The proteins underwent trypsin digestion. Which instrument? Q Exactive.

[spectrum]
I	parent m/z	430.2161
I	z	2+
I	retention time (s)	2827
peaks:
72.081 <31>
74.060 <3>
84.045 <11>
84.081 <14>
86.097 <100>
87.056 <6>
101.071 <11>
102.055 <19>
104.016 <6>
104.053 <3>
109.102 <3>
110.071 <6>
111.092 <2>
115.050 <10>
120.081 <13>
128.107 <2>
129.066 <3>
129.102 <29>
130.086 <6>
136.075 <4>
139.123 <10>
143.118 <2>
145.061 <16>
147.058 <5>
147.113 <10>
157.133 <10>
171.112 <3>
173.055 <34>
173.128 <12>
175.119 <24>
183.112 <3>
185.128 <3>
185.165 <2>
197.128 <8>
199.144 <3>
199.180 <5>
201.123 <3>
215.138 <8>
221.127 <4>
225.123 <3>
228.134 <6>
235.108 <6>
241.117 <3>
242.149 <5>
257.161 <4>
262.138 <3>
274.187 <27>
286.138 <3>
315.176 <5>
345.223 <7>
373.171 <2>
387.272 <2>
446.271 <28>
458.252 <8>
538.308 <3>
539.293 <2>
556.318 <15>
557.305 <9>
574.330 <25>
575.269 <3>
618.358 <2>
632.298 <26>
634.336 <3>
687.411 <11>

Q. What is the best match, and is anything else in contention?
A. (carb)-ALGGEDVR
Posterior probability: 85%
Not ruled out: none in contention

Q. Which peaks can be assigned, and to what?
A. 175.119 -> y1, 274.187 -> y2, 632.298 -> y6, 115.050 -> b1, 228.134 -> b2, 87.056 -> a1, 257.161 -> a3, 72.081 -> Imm-V, 84.045 -> Imm-E-18, 86.097 -> Imm-L/I, 102.055 -> Imm-E

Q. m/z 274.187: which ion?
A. The peak at m/z 274.187 comes from y2, that is, the last 2 residues (VR), charge 1+.